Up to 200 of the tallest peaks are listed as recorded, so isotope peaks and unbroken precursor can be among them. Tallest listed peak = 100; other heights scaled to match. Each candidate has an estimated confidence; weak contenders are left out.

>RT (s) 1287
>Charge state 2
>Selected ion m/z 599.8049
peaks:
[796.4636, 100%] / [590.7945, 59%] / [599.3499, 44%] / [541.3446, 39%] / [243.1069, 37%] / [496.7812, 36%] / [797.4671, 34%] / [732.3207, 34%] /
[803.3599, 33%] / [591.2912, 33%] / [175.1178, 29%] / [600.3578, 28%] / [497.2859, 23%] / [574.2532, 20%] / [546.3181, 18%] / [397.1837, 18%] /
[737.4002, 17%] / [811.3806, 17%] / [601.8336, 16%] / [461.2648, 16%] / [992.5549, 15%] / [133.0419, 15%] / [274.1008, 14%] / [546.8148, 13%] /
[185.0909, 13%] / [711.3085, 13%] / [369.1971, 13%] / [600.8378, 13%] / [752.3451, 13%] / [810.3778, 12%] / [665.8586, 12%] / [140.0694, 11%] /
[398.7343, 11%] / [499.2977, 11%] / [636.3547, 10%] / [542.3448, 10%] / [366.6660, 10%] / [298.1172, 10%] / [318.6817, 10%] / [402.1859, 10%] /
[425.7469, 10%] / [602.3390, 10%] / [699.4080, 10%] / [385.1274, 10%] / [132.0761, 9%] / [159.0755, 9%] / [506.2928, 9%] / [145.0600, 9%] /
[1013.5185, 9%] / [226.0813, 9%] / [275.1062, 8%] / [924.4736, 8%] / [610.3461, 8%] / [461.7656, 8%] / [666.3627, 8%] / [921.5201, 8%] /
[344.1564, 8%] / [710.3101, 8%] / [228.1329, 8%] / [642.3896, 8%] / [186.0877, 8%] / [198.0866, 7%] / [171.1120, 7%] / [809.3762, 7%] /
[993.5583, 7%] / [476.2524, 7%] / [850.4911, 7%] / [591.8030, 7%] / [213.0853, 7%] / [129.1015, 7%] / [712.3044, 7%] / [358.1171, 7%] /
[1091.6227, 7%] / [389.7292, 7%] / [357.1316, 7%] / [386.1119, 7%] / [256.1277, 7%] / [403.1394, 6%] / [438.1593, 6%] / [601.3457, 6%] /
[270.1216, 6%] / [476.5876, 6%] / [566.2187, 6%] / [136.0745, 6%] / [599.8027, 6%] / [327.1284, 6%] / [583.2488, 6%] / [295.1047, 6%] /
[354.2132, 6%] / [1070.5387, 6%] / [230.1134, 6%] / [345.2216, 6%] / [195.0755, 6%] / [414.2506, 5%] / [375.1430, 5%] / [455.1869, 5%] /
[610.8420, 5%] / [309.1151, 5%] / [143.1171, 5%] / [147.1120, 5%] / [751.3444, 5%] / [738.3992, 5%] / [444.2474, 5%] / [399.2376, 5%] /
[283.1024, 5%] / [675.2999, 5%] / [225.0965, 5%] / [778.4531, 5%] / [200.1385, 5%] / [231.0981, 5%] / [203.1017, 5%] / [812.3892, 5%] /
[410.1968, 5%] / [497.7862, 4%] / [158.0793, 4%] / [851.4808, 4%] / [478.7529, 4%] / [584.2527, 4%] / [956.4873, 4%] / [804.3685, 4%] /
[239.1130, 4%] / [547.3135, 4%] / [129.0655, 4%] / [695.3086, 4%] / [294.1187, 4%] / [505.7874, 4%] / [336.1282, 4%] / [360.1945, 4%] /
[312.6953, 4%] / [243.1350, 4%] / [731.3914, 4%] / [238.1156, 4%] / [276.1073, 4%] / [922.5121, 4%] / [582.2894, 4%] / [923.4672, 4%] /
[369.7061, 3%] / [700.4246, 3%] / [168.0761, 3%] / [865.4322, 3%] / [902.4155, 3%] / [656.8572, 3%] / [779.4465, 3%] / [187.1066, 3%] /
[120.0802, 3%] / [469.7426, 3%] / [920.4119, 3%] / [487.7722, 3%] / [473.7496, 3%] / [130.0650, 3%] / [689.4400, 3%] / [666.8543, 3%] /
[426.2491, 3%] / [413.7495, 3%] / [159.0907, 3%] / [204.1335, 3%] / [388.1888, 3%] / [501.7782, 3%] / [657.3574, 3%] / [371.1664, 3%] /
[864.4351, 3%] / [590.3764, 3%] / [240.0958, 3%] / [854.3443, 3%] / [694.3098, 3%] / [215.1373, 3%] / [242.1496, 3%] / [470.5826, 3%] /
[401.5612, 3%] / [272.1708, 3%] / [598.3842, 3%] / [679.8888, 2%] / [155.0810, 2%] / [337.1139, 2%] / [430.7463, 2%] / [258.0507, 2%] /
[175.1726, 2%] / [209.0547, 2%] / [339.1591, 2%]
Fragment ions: [(175.1178, "y(1) +R"), (345.2216, "y(3) +GI"), (541.3446, "y(5) +PV"), (642.3896, "y(6) +T"), (699.4080, "y(7) +G"), (796.4636, "y(8) +P"), (398.7343, "y(8)^2+"), (956.4873, "y(9) +C(cam)"), (478.7529, "y(9)^2+"), (1013.5185, "y(10) +G"), (1070.5387, "y(11) +G"), (186.0877, "b(2) +QG"), (243.1069, "b(3) +G"), (403.1394, "b(4) +C(cam)"), (312.6953, "y(6)-H2O^2+"), (778.4531, "y(8)-H2O"), (779.4465, "y(8)-NH3"), (389.7292, "y(8)-H2O^2+"), (469.7426, "y(9)-H2O^2+"), (168.0761, "b(2)-H2O"), (225.0965, "b(3)-H2O"), (226.0813, "b(3)-NH3"), (385.1274, "b(4)-H2O"), (386.1119, "b(4)-NH3"), (375.1430, "a(4)"), (590.7945, "prec-H2O^2+"), (599.8027, "prec^2+"), (238.1156, "internal-PGT-H2O"), (256.1277, "internal-PGT"), (133.0419, "imm C(cam)"), (399.2376, "y(8)^2+ iso1"), (542.3448, "y(5) iso1"), (591.2912, "prec-H2O^2+ iso1"), (797.4671, "y(8) iso1")]
Leading candidate: QGGC(cam)PGTPVGIR - 0.99
Mods: carbamidomethylation on C4; Error: +2.3 ppm; Share of listed intensity explained: 32%; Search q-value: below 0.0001; From protein: Suppressor of Ty 6 homolog (emb-5, P34703); Organism: Caenorhabditis elegans; Observed mass: 1197.595 Da; Residues whose order the peaks leave open: P8-V9, G10-I11

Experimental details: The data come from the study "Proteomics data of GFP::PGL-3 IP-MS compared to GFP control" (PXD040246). Source species: Caenorhabditis elegans. Sample details: material: embryos; treatment: heat stress (26 °C); extract: GFP-Trap immunoprecipitation. Protease for the digest: trypsin. Instrument = Orbitrap Exploris 480; fragmentation = HCD.